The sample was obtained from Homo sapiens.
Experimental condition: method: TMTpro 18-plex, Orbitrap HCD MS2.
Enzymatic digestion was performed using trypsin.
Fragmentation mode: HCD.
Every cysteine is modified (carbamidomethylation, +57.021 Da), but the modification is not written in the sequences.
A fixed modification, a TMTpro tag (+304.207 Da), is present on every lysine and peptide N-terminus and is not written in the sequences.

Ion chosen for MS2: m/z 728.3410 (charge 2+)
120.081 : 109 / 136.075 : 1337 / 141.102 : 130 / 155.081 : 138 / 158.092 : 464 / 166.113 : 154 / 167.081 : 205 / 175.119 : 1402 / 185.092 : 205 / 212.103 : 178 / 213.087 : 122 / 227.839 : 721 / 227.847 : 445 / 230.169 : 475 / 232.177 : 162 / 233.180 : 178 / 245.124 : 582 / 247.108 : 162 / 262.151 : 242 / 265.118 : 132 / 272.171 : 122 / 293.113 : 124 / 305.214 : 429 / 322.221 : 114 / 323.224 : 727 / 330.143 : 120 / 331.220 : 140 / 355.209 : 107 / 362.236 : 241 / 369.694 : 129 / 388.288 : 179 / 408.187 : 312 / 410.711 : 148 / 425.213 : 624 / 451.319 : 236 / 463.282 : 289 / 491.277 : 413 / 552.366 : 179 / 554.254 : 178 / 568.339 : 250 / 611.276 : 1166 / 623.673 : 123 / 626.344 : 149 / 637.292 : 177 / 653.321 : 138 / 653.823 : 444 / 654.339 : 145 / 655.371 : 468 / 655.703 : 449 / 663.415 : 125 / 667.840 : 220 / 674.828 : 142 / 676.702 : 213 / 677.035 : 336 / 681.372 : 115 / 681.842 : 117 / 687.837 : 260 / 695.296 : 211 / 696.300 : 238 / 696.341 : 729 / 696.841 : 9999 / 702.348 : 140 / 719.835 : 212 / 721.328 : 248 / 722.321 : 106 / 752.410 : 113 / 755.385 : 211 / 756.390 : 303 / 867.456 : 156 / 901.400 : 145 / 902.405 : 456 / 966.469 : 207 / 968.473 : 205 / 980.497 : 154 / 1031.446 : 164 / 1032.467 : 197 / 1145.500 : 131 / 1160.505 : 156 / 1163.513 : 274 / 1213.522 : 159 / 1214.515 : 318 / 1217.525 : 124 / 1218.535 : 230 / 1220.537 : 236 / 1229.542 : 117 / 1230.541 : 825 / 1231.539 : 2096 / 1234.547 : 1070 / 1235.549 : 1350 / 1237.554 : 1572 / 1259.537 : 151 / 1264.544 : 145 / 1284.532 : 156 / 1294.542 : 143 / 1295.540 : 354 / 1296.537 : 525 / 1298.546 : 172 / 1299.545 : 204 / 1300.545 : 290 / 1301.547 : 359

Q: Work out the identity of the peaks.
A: 175.119 is y1 | 262.151 is y2 | 425.213 is y3 | 554.254 is y4 | 362.236 is b1 | 491.277 is b2 | 654.339 is b3 | 755.385 is b4 | 158.092 is y1-NH3 | 245.124 is y2-NH3 | 408.187 is y3-NH3 | 637.292 is y5-CH4SO | 901.400 is y7-CH4SO | 463.282 is a2 | 626.344 is a3 | 696.341 is precursor-CH4SO 2+ | 136.075 is immonium Y | 305.214 is cleaved tag

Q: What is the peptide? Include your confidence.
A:
1) GEYTM(ox)EYSR: 0.99

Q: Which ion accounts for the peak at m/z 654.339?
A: The ion b3 gives the peak at m/z 654.339; it corresponds to the first 3 residues (GEY), charge 1+.

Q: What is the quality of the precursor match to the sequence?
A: Calculation gives m/z 728.3409, hence an error of +0.1 ppm.

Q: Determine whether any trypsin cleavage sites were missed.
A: None.